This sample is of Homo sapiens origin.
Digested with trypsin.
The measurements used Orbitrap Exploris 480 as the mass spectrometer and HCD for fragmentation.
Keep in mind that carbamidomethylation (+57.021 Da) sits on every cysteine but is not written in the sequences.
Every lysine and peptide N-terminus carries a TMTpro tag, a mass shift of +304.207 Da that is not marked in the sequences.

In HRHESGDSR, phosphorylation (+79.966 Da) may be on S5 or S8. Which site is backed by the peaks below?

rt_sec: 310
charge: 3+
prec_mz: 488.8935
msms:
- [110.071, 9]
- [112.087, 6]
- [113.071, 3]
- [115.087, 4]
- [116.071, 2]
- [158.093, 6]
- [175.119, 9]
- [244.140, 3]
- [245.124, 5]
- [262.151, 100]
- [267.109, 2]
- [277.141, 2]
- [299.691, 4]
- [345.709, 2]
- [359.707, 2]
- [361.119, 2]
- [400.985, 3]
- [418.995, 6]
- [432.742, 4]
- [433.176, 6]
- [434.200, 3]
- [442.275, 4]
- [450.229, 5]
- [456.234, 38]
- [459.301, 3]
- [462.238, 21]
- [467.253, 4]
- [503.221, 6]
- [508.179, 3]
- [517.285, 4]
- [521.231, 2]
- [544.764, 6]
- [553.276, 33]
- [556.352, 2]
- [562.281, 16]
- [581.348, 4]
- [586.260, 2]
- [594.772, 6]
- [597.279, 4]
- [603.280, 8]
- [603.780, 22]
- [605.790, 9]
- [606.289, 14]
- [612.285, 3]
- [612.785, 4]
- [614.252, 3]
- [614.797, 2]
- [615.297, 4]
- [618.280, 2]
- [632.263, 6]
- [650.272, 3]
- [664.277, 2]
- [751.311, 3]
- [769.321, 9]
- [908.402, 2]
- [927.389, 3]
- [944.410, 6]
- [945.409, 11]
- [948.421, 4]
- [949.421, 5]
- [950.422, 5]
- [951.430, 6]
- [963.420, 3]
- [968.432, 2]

The modification is on S5: HRHES[Phospho]GDSR. S5 fits y(2) at 262.151 and y(4) at 434.200; the alternative, S8, fails to.

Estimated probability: 99%
Ion assignments:
m/z 110.071: immonium H
m/z 112.087: immonium R-NH3
m/z 158.093: y(1)-NH3
m/z 175.119: y(1)
m/z 244.140: y(2)-H2O
m/z 245.124: y(2)-NH3
m/z 262.151: y(2)
m/z 267.109: HE internal
m/z 299.691: b(2) 2+
m/z 359.707: b(3)-NH3 2+
m/z 432.742: b(4) 2+
m/z 434.200: y(4)
m/z 442.275: b(1)
m/z 456.234: precursor-H3PO4 3+
m/z 467.253: b(5)-H3PO4 2+
m/z 503.221: y(5)-H3PO4
m/z 553.276: b(7)-H3PO4 2+
m/z 581.348: b(2)-NH3
m/z 632.263: y(6)-H3PO4
m/z 769.321: y(7)-H3PO4